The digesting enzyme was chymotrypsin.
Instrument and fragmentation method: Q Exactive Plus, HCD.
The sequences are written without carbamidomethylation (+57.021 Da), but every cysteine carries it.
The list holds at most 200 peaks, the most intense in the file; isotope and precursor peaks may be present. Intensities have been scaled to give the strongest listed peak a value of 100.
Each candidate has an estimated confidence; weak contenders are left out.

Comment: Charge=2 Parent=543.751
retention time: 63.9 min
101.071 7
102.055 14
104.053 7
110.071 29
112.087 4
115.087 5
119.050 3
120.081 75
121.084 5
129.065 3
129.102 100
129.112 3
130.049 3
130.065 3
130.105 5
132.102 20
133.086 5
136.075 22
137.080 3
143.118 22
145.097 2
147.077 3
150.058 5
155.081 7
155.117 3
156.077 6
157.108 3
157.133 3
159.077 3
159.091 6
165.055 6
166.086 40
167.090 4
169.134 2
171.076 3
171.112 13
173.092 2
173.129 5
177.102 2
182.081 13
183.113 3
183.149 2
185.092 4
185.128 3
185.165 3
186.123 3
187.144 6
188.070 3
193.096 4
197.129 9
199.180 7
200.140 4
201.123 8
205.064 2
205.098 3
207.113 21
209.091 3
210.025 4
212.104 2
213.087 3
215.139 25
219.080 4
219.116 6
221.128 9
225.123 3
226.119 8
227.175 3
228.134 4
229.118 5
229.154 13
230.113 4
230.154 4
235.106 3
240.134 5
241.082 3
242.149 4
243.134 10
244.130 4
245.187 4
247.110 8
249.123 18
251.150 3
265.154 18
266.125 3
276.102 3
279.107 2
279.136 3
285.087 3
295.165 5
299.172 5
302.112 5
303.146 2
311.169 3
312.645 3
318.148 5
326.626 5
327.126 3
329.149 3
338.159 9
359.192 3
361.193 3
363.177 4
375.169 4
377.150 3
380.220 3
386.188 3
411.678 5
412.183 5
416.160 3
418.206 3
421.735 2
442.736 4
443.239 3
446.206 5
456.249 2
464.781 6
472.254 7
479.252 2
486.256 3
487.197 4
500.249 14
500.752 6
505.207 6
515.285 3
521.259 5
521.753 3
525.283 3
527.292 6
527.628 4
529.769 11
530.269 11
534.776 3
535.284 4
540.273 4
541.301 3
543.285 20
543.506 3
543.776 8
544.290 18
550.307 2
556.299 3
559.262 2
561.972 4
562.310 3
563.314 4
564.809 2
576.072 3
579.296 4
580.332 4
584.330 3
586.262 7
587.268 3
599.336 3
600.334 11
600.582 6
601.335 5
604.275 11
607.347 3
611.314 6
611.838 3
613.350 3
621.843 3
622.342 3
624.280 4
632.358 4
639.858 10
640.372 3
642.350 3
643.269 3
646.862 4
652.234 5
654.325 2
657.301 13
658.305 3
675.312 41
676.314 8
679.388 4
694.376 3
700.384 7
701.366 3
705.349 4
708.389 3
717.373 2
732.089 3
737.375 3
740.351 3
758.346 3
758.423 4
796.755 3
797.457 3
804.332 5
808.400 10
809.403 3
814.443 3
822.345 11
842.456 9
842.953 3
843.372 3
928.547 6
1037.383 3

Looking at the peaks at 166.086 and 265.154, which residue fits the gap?
The spacing of 99.068 matches valine (V), whose residue mass is 99.068.

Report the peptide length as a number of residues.
The peptide has 11 residues.

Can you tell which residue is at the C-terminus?
Residue: phenylalanine (F).

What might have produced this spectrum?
{"AVM[Oxidation]GASAAM[Oxidation]VF": 0.99}

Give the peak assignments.
120.081 imm. F; 675.312 b8; 166.086 y1; 143.118 a2; 265.154 y2; 171.112 b2; 657.301 b8-H2O; 822.345 b9; 604.275 b7; 676.314 b8 isotope; 586.262 b7-H2O; 104.053 imm. M; 611.314 b8-CH4SO; 318.148 b3; 121.084 imm. F isotope; 446.206 b5; 804.332 b9-H2O; 375.169 b4; 230.113 int ASA; 540.273 b7-CH4SO; 167.090 y1 isotope; 276.102 int M[Oxidation]GA; 311.169 b4-CH4SO; 658.305 b8-H2O isotope; 758.346 b9-CH4SO; 587.268 b7-H2O isotope; 377.150 int SAAM[Oxidation]; 212.104 int ASA-H2O

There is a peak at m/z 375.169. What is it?
m/z 375.169 is labelled b4, which refers to the first 4 residues (AVMG), charge 1+.

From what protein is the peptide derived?
V-type proton ATPase 16 kDa proteolipid subunit c (ATP6V0C, P27449), residues 15 to 25.